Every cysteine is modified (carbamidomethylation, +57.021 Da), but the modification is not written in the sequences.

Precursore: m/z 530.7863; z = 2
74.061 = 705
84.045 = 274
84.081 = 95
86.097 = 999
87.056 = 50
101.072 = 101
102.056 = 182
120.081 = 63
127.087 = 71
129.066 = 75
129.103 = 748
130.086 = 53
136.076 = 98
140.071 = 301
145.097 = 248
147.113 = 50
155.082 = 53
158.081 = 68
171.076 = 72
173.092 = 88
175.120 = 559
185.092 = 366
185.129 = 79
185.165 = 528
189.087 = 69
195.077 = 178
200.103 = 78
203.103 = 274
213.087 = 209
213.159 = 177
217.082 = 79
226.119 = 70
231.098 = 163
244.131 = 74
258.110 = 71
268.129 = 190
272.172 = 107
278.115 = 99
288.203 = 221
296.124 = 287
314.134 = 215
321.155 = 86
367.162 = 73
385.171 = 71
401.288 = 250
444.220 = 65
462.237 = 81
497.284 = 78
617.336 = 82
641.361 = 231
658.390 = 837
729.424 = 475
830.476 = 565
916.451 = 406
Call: ETTAQEILR, probability 0.99
Monoisotopic mass: 1059.5560 Da; Matched intensity: 58%; From protein: Cysteine synthase A (cysK, A0ACD4B229); Order taken from the database: E1-T2, Q5-E6
Fragment matches: 74.06 is imm(T), 84.05 is imm(E-H2O), 86.10 is imm(L/I), 101.07 is imm(Q), 102.06 is a1, 145.10 is int(TA-CO), 155.08 is int(TA-H2O), 173.09 is int(TA), 175.12 is y1, 200.10 is int(AQ), 203.10 is a2, 213.09 is b2-H2O, 231.10 is b2, 258.11 is int(QE), 288.20 is y2, 314.13 is b3-H2O, 385.17 is b4-H2O, 401.29 is y3, 641.36 is y5-NH3, 658.39 is y5, 729.42 is y6, 830.48 is y7

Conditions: The origin of the sample is Microbacterium sp. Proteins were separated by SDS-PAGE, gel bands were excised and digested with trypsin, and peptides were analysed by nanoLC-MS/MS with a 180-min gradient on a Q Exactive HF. enzyme=trypsin. Acquired on Q Exactive HF.